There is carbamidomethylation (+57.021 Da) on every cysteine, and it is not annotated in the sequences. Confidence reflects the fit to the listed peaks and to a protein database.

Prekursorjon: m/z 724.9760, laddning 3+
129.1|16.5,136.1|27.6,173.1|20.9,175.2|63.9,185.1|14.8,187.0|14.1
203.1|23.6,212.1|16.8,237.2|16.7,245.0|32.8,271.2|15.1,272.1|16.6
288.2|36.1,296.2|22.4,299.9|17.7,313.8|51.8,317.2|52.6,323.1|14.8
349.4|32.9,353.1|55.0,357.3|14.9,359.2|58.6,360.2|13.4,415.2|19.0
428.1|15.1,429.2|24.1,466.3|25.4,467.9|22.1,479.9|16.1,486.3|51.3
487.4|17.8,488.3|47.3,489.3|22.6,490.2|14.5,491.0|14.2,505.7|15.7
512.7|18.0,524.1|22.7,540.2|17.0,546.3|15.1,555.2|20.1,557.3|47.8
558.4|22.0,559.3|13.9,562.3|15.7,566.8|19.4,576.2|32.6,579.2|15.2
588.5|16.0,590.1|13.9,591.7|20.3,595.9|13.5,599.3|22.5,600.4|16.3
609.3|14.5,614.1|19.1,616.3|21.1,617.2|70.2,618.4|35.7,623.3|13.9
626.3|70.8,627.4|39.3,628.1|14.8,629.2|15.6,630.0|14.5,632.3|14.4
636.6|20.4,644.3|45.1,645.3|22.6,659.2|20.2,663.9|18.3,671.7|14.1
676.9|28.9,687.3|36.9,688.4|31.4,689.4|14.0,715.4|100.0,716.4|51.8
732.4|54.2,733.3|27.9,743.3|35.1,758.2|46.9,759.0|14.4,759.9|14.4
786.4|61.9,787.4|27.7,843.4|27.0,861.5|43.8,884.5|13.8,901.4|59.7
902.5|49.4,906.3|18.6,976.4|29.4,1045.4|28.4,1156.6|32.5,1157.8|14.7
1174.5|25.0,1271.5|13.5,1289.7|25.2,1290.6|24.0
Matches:
1. RSLEASAADES(+79.97)DEDEEAIR - high, 99%
Modified residues: phosphorylation on S11 | Elemental formula: C82H134N25O42P | From protein: Topoisomerase 1-associated factor 1 (TOF1, P53840) | Protein positions: 1203-1221 | Organism: Saccharomyces cerevisiae | Neutral mass: 2171.906 Da | Order not shown by the fragments: R1-L3, E10-S11
Peaks accounted for:
715.4 → b7
626.3 → b6-H2O
617.2 → y5
175.2 → y1
786.4 → b8
901.4 → b9
359.2 → y3
732.4 → y6
716.4 → b7 13C
486.3 → b4
557.3 → b5
488.3 → y4
644.3 → b6
861.5 → y7
288.2 → y2
618.4 → y5 13C
976.4 → y8
1045.4 → y9-H3PO4
733.3 → y6 13C
787.4 → b8 13C
843.4 → b15^2 or y7-H2O
1174.5 → y10-H3PO4
645.3 → b6 13C
599.3 → b11^2 or y5-H2O
558.4 → b5 13C
487.4 → b4 13C
540.2 → b5-NH3
129.1 → a1
271.2 → y2-NH3
357.3 → b3
360.2 → y3 13C

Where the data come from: Biological source: Saccharomyces cerevisiae. The study examines how the TORC1 regulators Ait1, Gcn2 and SEAC/GATOR tune TORC1 signalling in budding yeast as cells shift from glutamine to proline medium and then to complete nitrogen starvation. Phosphoproteomics, with total protein measured from the enrichment flow-through, is compared across mutant strains and nitrogen conditions. Protein cleavage by trypsin. Measured on Orbitrap Fusion Lumos. Fragments were measured at unit resolution, so match them within 0.5 m/z.